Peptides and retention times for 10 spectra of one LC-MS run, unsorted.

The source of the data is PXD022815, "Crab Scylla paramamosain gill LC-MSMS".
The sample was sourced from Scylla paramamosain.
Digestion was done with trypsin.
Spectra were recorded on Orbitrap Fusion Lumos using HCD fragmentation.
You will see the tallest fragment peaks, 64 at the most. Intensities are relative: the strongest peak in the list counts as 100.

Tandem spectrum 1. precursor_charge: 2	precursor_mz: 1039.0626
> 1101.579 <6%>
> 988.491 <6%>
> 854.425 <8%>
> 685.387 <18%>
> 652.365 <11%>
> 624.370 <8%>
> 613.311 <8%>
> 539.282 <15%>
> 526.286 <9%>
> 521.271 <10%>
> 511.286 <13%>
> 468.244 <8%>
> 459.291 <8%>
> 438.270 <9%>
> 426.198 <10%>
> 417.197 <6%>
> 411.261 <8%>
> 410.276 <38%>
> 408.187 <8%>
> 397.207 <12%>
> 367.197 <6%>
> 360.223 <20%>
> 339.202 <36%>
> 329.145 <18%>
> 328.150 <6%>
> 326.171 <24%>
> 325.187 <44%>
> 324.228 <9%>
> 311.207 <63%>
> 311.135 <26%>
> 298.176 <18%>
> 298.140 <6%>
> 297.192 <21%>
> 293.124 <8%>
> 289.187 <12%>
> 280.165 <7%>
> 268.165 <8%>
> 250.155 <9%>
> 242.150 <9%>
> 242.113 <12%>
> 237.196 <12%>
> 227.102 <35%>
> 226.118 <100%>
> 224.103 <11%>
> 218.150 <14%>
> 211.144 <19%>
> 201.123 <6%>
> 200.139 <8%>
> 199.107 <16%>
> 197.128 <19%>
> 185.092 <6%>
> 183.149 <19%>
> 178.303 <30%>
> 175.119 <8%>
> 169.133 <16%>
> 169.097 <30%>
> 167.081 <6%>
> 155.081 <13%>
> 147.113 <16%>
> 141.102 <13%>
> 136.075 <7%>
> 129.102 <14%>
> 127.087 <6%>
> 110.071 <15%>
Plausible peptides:
* VPAGLPGSSPILSDTPEVAAAK (confident)
Matched peaks:
129.102  y1-H2O
147.113  y1
169.133  a2
197.128  b2
200.139  y2-H2O
201.123  y2-NH3
218.150  y2
224.103  PGS-H2O internal
226.118  PAG internal
242.113  PGS internal
242.150  AGL internal
250.155  b3-H2O
268.165  b3
280.165  SPI-H2O internal
289.187  y3
297.192  a4
298.176  SPI internal
324.228  PIL internal
325.187  b4
326.171  PEV internal
328.150  TPE internal
329.145  PGSS internal
339.202  PAGL internal
360.223  y4
397.207  PEVA internal
410.276  a5
411.261  SPIL internal
417.197  LSDT internal
426.198  PGSSP internal
438.270  b5
459.291  y5
468.244  PEVAA internal
526.286  PILSD internal
539.282  PGSSPI internal
685.387  y7
988.491  y10
1101.579  y11
RT: 50.7 min

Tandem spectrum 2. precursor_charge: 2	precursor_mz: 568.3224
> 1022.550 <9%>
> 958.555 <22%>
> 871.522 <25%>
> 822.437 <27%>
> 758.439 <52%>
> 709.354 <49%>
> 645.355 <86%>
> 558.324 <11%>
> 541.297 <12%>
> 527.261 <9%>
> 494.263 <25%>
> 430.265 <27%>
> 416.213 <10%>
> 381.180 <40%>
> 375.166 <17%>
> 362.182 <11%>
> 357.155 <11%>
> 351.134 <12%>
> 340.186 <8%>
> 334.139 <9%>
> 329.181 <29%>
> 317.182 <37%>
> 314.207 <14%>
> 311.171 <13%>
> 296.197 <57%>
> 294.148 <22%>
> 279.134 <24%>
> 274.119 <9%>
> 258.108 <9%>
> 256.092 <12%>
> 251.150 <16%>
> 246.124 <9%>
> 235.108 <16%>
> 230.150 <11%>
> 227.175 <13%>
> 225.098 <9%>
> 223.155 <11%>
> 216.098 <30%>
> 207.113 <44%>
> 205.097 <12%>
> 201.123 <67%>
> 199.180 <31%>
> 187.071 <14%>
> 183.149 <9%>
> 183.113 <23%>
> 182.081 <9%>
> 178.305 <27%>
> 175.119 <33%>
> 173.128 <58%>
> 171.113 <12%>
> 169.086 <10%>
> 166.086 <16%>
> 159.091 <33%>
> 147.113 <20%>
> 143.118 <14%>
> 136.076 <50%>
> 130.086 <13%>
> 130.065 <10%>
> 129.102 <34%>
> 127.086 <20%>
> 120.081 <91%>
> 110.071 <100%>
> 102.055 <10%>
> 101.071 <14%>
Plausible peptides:
* LSLLSQLSM[+15.9949]K (confident)
Matched peaks:
101.071  imm(Q)
129.102  y1-H2O
130.086  y1-NH3
147.113  y1
173.128  a2
183.113  b2-H2O
201.123  b2
230.150  y2-CH4SO
294.148  y2
296.197  b3-H2O
311.171  LSQ-H2O internal
314.207  b3
317.182  y3-CH4SO
329.181  LSQ internal
381.180  y3
416.213  SQLS internal
430.265  y4-CH4SO
494.263  y4
558.324  y5-CH4SO
645.355  y6-CH4SO
709.354  y6
758.439  y7-CH4SO
822.437  y7
871.522  y8-CH4SO
958.555  y9-CH4SO
1022.550  y9
RT: 43.2 min

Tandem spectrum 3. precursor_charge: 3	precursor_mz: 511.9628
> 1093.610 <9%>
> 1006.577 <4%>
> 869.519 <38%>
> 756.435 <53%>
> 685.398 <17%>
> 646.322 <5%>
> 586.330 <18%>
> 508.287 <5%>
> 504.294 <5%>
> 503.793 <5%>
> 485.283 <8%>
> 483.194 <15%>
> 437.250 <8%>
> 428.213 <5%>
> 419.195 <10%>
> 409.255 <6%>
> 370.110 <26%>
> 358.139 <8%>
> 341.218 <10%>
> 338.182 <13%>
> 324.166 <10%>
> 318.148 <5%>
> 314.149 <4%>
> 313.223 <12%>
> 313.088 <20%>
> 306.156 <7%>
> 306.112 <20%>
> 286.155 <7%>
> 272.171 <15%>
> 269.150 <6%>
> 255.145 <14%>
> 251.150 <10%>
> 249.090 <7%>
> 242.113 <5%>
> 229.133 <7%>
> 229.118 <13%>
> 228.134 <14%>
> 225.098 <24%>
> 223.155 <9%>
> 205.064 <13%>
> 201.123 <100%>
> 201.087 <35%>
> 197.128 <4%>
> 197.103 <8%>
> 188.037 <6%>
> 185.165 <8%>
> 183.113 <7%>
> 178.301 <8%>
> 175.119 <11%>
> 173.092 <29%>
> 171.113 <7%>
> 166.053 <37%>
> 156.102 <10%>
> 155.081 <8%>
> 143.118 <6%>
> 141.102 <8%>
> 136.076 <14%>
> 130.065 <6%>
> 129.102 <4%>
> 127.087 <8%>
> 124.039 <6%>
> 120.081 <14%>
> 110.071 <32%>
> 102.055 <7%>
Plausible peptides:
* DIIVSHLAVTNVPR (confident)
Matched peaks:
110.071  imm(H)
175.119  y1
201.123  a2
229.118  b2
255.145  y2-NH3
272.171  y2
306.156  VSH-H2O internal
324.166  VSH internal
338.182  SHL internal
437.250  IVSH internal
485.283  y4
503.793  y9 2+
504.294  y9 2+ isotope
586.330  y5
685.398  y6
756.435  y7
869.519  y8
1006.577  y9
1093.610  y10
RT: 43.4 min

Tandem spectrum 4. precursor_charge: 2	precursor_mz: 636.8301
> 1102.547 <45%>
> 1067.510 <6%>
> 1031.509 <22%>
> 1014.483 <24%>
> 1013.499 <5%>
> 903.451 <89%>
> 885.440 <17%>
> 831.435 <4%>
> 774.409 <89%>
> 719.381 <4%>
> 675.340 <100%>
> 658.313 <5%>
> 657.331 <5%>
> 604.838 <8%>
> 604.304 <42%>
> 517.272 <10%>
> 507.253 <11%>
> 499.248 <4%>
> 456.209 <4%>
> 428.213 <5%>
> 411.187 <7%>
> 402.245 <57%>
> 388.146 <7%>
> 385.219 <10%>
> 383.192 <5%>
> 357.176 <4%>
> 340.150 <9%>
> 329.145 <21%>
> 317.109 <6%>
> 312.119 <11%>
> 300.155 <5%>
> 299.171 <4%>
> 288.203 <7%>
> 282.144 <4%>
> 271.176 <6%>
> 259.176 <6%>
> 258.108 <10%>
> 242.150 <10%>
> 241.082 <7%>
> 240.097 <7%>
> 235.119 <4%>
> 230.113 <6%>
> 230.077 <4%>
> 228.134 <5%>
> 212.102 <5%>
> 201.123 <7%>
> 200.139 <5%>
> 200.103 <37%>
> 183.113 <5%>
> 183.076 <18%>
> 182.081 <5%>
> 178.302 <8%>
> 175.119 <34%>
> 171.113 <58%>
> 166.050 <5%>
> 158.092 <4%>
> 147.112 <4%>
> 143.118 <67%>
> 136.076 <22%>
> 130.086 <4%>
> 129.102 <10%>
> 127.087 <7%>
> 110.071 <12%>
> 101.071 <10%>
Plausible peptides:
* AVAQEVASDNIR (confident)
Matched peaks:
101.071  imm(Q)
143.118  a2
158.092  y1-NH3
171.113  b2
175.119  y1
200.103  AQ internal
200.139  NI-CO internal
228.134  NI internal
230.077  DN internal
230.113  QE-CO internal
240.097  QE-H2O internal
242.150  b3
258.108  QE internal
271.176  y2-NH3
282.144  EVA-H2O internal
288.203  y2
299.171  VAQ internal
300.155  EVA internal
317.109  SDN internal
329.145  AQE internal
357.176  QEV internal
385.219  y3-NH3
388.146  ASDN internal
402.245  y3
428.213  VAQE internal
499.248  b5
507.253  y9-H2O 2+
517.272  y4
604.304  y5
657.331  y6-H2O
658.313  y6-NH3
675.340  y6
774.409  y7
885.440  y8-H2O
903.451  y8
1013.499  y9-H2O
1014.483  y9-NH3
1031.509  y9
1102.547  y10
RT: 20.6 min

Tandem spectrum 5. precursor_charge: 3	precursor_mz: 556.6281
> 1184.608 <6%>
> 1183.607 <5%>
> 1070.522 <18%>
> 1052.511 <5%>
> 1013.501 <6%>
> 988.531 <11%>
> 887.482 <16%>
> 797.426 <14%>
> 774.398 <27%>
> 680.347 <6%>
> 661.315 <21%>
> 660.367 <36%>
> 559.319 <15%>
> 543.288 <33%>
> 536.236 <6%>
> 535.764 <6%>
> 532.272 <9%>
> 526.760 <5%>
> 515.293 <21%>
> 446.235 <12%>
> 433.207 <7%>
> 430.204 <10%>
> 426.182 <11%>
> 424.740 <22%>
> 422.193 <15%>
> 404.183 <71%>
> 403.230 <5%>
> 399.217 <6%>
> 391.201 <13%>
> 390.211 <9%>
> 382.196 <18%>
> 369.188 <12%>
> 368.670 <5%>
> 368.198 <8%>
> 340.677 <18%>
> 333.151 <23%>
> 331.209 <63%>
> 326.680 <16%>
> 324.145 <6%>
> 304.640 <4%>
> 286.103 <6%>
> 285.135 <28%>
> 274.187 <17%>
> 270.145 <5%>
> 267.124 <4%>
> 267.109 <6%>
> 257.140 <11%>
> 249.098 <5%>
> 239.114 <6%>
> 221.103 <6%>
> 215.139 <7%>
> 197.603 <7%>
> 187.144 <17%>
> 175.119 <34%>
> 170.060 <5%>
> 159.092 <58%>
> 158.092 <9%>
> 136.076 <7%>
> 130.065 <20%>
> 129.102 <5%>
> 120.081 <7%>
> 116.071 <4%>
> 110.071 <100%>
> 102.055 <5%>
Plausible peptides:
* ARDSIHTLIEEEVR (confident)
Matched peaks:
102.055  imm(E)
110.071  imm(H)
158.092  y1-NH3
175.119  y1
274.187  y2
340.677  b6 2+
382.196  b7-H2O 2+
391.201  b7 2+
403.230  y3
430.204  b4
515.293  a5
532.272  y4
543.288  b5
661.315  y5
680.347  b6
774.398  y6
887.482  y7
988.531  y8
RT: 30.7 min

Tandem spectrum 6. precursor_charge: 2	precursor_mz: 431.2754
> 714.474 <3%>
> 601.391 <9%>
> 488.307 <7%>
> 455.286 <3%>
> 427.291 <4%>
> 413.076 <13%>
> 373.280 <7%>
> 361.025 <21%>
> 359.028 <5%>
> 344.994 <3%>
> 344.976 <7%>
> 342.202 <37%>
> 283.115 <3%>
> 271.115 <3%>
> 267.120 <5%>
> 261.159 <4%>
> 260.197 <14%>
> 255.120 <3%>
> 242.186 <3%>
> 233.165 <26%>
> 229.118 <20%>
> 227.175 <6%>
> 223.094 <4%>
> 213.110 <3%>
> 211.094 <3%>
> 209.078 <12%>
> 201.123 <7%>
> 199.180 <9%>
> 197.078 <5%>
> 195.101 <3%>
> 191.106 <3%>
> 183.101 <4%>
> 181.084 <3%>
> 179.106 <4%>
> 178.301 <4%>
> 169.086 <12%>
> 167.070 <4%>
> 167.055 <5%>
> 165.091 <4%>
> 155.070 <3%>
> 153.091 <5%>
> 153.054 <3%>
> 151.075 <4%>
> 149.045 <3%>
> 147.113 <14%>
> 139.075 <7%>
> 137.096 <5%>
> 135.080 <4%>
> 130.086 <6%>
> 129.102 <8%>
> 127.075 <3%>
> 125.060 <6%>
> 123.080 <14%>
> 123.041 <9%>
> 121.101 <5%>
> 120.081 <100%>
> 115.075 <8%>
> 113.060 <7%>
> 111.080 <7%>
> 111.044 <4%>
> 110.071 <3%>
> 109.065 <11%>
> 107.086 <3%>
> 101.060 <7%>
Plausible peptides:
* FLLDLLK (fairly confident)
Matched peaks:
120.081  imm(F)
129.102  y1-H2O
130.086  y1-NH3
147.113  y1
233.165  a2
242.186  y2-H2O
260.197  y2
261.159  b2
342.202  LLD internal
373.280  y3
455.286  LLDL internal
488.307  y4
601.391  y5
714.474  y6
RT: 58.3 min

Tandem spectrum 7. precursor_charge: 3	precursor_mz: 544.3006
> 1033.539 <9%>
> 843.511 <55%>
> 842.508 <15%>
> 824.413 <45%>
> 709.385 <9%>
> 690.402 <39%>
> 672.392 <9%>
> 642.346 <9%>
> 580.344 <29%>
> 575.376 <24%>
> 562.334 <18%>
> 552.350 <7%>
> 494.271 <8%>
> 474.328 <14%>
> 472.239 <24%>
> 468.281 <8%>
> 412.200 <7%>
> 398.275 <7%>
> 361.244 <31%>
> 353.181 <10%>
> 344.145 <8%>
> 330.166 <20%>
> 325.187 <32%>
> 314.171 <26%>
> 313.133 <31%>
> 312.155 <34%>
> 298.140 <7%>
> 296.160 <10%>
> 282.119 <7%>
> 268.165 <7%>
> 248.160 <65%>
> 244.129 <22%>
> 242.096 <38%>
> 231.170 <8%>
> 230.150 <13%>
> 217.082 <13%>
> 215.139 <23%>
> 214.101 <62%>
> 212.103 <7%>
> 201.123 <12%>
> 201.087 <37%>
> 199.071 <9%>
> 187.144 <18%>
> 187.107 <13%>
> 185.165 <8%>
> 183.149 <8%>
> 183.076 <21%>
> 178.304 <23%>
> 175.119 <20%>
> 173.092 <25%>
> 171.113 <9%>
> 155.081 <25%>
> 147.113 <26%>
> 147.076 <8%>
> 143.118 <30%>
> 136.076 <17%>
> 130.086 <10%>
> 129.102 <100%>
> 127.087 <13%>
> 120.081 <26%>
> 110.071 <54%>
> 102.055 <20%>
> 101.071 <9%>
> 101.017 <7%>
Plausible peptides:
* EAGIKVEDVDTLITK (confident)
Matched peaks:
102.055  a1
129.102  y1-H2O
130.086  y1-NH3
147.113  y1
173.092  a2
183.076  b2-H2O
201.087  b2
230.150  y2-H2O
248.160  y2
312.155  DTL-H2O internal
330.166  DTL internal
344.145  VED internal
353.181  b4-H2O
361.244  y3
398.275  GIKV internal
472.239  KVED internal
474.328  y4
575.376  y5
580.344  b6-H2O
672.392  y6-H2O
690.402  y6
709.385  b7-H2O
824.413  b8-H2O
1033.539  y9
RT: 42.1 min

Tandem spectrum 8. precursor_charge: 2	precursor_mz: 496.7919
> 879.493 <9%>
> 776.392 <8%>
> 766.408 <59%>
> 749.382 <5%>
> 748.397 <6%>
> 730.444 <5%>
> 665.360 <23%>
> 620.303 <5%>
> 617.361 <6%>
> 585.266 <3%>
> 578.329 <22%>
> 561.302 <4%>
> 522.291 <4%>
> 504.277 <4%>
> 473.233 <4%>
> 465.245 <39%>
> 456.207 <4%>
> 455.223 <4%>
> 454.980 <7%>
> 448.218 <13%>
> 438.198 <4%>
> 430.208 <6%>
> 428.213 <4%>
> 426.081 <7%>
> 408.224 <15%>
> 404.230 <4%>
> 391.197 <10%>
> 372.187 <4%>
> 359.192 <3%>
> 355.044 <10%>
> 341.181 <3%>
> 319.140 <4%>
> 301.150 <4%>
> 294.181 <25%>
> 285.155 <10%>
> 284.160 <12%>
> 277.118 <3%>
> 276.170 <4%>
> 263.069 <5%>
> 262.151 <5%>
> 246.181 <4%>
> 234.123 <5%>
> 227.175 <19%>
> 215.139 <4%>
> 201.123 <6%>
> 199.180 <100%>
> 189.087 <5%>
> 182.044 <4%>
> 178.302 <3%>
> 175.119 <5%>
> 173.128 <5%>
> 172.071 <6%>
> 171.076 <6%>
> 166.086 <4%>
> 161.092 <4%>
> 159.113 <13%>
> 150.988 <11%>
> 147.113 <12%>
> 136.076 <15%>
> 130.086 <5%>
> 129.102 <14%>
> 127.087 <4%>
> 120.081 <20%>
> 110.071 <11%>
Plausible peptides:
* IITSLGNFK (confident)
Matched peaks:
120.081  imm(F)
129.102  y1-H2O
130.086  y1-NH3
147.113  y1
161.092  TS-CO internal
171.076  TS-H2O internal
172.071  GN internal
173.128  SL-CO internal
189.087  TS internal
199.180  a2
201.123  SL internal
215.139  IT internal
227.175  b2
276.170  y2-H2O
285.155  LGN internal
294.181  y2
319.140  GNF internal
359.192  TSLG internal
372.187  SLGN internal
391.197  y3-NH3
408.224  y3
448.218  y4-NH3
465.245  y4
561.302  y5-NH3
578.329  y5
665.360  y6
748.397  y7-H2O
749.382  y7-NH3
766.408  y7
879.493  y8
RT: 35.3 min

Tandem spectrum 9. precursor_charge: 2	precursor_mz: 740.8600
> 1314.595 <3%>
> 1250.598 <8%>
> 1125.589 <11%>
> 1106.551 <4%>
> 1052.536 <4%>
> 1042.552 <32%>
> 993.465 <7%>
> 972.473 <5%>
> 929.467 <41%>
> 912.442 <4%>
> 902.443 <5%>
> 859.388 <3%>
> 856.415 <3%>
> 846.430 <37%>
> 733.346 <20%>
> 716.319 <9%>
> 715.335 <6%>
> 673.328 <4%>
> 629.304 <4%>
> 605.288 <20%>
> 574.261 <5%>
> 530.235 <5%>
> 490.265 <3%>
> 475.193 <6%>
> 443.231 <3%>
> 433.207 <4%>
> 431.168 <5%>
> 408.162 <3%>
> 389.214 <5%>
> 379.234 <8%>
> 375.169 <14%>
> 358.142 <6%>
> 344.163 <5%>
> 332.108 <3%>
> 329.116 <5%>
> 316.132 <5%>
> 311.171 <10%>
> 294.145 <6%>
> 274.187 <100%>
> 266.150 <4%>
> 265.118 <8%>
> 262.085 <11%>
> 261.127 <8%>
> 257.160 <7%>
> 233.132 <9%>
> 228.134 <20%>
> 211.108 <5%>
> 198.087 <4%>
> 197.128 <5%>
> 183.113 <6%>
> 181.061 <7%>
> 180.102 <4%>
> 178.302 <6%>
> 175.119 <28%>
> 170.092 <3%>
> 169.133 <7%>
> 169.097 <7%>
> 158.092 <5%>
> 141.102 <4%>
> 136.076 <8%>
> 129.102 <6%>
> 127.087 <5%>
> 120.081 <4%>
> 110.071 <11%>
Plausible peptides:
* LNM[+15.9949]LM[+15.9949]LQSEDVR (confident)
Matched peaks:
158.092  y1-NH3
175.119  y1
211.108  b2-NH3
228.134  b2
233.132  M[+15.9949]L-CO internal
257.160  y2-NH3
261.127  M[+15.9949]L internal
262.085  NM[+15.9949] internal
274.187  y2
311.171  b3-CH4SO
332.108  SED internal
358.142  b3-NH3
375.169  b3
389.214  y3
408.162  M[+15.9949]LM[+15.9949] internal
605.288  y5
715.335  y6-H2O
716.319  y6-NH3
733.346  y6
846.430  y7
929.467  y8-CH4SO
993.465  y8
1042.552  y9-CH4SO
1106.551  y9
RT: 31.1 min

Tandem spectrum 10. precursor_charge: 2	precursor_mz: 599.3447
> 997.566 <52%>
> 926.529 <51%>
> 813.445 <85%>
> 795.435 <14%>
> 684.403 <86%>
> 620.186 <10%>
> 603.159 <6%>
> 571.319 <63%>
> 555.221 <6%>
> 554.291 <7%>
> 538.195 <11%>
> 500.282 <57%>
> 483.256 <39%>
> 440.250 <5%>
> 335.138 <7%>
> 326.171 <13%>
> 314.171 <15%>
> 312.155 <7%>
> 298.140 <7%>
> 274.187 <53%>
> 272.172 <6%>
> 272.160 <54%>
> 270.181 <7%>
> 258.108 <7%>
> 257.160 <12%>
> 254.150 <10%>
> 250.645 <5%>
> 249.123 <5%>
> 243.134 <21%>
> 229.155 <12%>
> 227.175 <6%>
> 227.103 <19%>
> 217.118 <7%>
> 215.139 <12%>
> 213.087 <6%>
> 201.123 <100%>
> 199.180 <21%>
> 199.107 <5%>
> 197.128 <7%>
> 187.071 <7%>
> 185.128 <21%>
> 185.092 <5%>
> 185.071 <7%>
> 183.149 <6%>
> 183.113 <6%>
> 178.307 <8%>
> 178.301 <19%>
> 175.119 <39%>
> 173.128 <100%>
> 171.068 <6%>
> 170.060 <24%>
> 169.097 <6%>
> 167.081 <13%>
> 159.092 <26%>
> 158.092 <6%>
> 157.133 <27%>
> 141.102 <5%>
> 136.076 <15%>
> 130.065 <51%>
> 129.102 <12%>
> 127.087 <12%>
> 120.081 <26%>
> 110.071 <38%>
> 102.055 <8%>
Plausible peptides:
* SLALELAPEVR (confident)
Matched peaks:
102.055  imm(E)
141.102  AP-CO internal
157.133  LA-CO internal
158.092  y1-NH3
169.097  AP internal
173.128  a2
175.119  y1
183.113  b2-H2O
185.128  LA internal
199.107  PE-CO internal
201.123  b2
215.139  LE-CO internal
227.103  PE internal
243.134  LE internal
254.150  b3-H2O
257.160  y2-NH3
272.160  b3
274.187  y2
298.140  APE internal
314.171  ALE internal
326.171  PEV internal
483.256  y4-NH3
500.282  y4
554.291  y5-NH3
571.319  y5
684.403  y6
795.435  y7-H2O
813.445  y7
926.529  y8
997.566  y9
RT: 46.3 min